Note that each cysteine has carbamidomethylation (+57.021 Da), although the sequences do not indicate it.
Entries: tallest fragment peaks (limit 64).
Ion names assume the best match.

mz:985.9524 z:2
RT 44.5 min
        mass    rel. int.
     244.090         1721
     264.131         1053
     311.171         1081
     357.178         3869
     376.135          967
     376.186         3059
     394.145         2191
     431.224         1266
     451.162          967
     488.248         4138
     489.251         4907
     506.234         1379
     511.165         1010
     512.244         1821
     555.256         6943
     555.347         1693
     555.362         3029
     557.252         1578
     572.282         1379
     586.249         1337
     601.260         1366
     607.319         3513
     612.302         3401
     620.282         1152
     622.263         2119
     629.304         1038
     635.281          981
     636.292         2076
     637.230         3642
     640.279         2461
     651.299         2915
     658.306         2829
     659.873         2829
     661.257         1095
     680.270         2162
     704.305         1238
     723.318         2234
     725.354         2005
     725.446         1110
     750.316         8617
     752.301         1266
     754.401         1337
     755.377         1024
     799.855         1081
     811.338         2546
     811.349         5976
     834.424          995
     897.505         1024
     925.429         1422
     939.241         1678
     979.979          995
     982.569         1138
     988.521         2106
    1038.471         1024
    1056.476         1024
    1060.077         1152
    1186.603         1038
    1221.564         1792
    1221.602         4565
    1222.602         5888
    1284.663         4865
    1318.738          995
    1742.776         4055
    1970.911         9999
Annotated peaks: {"376.186": "b_3", "394.145": "DFM internal", "451.162": "FMDG internal", "488.248": "y_4", "622.263": "b_5", "651.299": "y_5", "661.257": "b_6-H2O", "750.316": "b_7", "811.338": "y_6", "1221.602": "y_10", "1222.602": "y_10 13C", "1742.776": "y_15", "1970.911": "precursor"}
Suggested sequence: LDFMDGAPSLLCYPTDR
Match probability: 0.90
Lower-ranked matches: none
Elemental formula: C86H131N21O28S2
Calculated monoisotopic mass: 1969.8914 Da
Error: -0.6 ppm
Share of listed intensity explained: 34%
Backbone bonds with an ion: 7 of 16
Order not shown by the fragments: L1-D2, M4-D5, G6-A7, P8-L11, P14-R17

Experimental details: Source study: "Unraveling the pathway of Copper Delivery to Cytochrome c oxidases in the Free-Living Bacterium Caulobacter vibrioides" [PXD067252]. Sample organism: Caulobacter vibrioides NA1000. Protein cleavage by trypsin. Data acquired on timsTOF Pro.